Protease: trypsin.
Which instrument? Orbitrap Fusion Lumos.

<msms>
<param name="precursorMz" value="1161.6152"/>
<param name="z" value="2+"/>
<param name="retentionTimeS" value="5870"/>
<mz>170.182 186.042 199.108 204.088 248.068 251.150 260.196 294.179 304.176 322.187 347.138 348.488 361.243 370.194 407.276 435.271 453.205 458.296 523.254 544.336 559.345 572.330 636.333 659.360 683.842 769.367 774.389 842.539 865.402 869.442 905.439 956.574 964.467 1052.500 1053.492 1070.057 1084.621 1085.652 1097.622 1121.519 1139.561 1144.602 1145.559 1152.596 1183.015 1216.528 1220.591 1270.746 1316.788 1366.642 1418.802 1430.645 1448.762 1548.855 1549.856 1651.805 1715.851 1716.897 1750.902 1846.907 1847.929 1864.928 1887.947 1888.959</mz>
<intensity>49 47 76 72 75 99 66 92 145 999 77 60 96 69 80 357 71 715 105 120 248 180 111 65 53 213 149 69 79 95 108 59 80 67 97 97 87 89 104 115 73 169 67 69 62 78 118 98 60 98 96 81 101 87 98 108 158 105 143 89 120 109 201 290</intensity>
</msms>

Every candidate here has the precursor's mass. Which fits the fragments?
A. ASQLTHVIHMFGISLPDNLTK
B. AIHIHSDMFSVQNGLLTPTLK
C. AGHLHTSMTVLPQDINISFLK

AIHIHSDMFSVQNGLLTPTLK, candidate B. Matches (b and y ions) = 2 for A, 22 for B and 2 for C.

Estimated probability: 99%
Peak annotations:
260.196 → y2
361.243 → y3
458.296 → y4
559.345 → y5
842.539 → y8
956.574 → y9
1084.621 → y10
1270.746 → y12
1548.855 → y14
1750.902 → y16
1887.947 → y17
322.187 → b3
435.271 → b4
572.330 → b5
659.360 → b6
774.389 → b7
905.439 → b8
1052.500 → b9
1366.642 → b12
683.842 → b12^2+
769.367 → b14^2+
1864.928 → b17
304.176 → b3-H2O
1121.519 → b10-H2O
1220.591 → b11-H2O
1846.907 → b17-H2O
1847.929 → b17-NH3
407.276 → a4
544.336 → a5
1152.596 → prec-H2O^2+
199.108 → internal TP
251.150 → internal IH
453.205 → internal IHSD
1549.856 → y14 M+1
1888.959 → y17 M+1